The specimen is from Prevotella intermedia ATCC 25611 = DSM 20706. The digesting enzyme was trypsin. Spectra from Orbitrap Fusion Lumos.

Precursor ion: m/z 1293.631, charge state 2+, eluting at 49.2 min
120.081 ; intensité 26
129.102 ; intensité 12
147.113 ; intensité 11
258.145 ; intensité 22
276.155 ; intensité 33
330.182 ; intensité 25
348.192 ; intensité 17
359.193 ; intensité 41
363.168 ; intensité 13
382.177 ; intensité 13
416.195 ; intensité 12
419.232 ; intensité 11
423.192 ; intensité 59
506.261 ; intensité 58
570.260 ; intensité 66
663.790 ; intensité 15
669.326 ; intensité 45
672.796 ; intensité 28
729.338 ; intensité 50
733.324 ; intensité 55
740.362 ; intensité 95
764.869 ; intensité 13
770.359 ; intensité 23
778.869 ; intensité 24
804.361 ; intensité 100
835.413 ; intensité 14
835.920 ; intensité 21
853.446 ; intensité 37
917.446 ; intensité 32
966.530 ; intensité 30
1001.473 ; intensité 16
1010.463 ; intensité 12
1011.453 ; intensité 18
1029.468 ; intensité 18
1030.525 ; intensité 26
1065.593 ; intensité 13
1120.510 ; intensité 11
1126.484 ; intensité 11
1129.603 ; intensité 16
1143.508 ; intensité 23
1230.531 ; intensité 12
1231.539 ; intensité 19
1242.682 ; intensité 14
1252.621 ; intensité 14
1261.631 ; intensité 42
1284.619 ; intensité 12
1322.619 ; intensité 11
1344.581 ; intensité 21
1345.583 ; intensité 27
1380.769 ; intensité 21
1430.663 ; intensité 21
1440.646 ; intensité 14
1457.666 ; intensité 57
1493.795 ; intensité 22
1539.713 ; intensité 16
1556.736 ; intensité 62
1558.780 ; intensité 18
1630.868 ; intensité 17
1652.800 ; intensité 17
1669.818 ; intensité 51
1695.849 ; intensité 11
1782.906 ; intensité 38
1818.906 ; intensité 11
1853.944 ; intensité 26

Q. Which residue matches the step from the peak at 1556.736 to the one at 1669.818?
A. The interval measures 113.082 and matches leucine or isoleucine (L/I), residue mass 113.084.

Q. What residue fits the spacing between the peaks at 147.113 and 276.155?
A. The two peaks differ by 129.042; this matches glutamate (E), residue mass 129.043.

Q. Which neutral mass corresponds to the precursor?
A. That works out to 2585.247 Da: (m/z − 1.00728) × 2.

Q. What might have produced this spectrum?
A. LSFAGADETHNSNLVLIAYFM[+15.9949]EK (confident)

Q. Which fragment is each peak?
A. 804.361: y6; 740.362: y6-CH4SO; 570.260: y4; 1556.736: b15; 423.192: y3; 506.261: y4-CH4SO; 1457.666: b14; 733.324: y5; 1669.818: b16; 729.338: b14(2+); 669.326: y5-CH4SO; 1261.631: precursor-CH4SO(2+); 359.193: y3-CH4SO; 1782.906: b17; 853.446: y7-CH4SO; 276.155: y2; 917.446: y7; 966.530: y8-CH4SO; 672.796: b13(2+); 1345.583: b13 isotope; 1030.525: y8; 1853.944: b18; 120.081: F immonium; 330.182: b3-H2O; 778.869: b15(2+); 1143.508: b11; 770.359: b15-NH3(2+); 258.145: y2-H2O; 1493.795: y13-CH4SO; 835.920: b16(2+) isotope; 1344.581: b13; 1029.468: b10; 1011.453: b10-H2O; 1630.868: y14-CH4SO; 1652.800: b16-NH3; 348.192: b3; 1001.473: a10; 1129.603: y9; 1539.713: b15-NH3; 663.790: b13-H2O(2+); 1440.646: b14-NH3; 1242.682: y10; 835.413: b16(2+); 363.168: SFAG internal; 1065.593: y9-CH4SO; 382.177: AYF internal; 129.102: y1-H2O; 1284.619: precursor-H2O(2+); 1230.531: b12; 1126.484: b11-NH3; 419.232: b4; 147.113: y1